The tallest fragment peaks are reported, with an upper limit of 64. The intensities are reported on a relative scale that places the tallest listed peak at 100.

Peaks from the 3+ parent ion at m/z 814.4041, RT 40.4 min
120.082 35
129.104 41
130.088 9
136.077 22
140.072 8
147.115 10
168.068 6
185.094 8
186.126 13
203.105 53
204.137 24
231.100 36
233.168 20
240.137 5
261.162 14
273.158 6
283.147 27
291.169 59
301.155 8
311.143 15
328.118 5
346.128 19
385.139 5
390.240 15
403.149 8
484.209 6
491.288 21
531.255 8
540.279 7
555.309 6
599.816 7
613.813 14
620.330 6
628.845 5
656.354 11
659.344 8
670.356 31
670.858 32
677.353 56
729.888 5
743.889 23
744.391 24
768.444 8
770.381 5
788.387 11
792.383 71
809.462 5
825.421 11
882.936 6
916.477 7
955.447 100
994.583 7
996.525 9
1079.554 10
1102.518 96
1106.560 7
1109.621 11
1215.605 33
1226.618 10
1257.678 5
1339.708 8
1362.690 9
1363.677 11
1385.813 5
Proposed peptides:
1) TEDGKKEKYFLFYDGETVSGK (prob. 0.99)
Elemental formula: C111H165N25O37
Bond coverage: 18 of 20
Precursor neutral mass: 2440.190 Da
Peak labels: 147.115: y1 | 204.137: y2 | 291.169: y3 | 390.240: y4 | 491.288: y5 | 620.330: y6 | 677.353: y7 | 792.383: y8 | 955.447: y9 | 1102.518: y10 | 1215.605: y11 | 231.100: b2 | 346.128: b3 | 403.149: b4 | 659.344: b6 | 788.387: b7 | 916.477: b8 | 1079.554: b9 | 540.279: b9++ | 1226.618: b10 | 613.813: b10++ | 1339.708: b11 | 670.356: b11++ | 743.889: b12++ | 825.421: b13++ | 882.936: b14++ | 129.104: y1-H2O | 130.088: y1-NH3 | 186.126: y2-H2O | 273.158: y3-H2O | 328.118: b3-H2O | 385.139: b4-H2O | 770.381: b7-H2O | 203.105: a2 | 233.168: FL-CO internal | 261.162: FL internal | 283.147: YF-CO internal | 301.155: DGK internal | 311.143: YF internal | 120.082: imm F | 136.077: imm Y | 670.858: b11++ iso1 | 744.391: b12++ iso1

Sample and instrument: This one is from Homo sapiens. Digested with trypsin. Tandem mass spectra were obtained by HCD.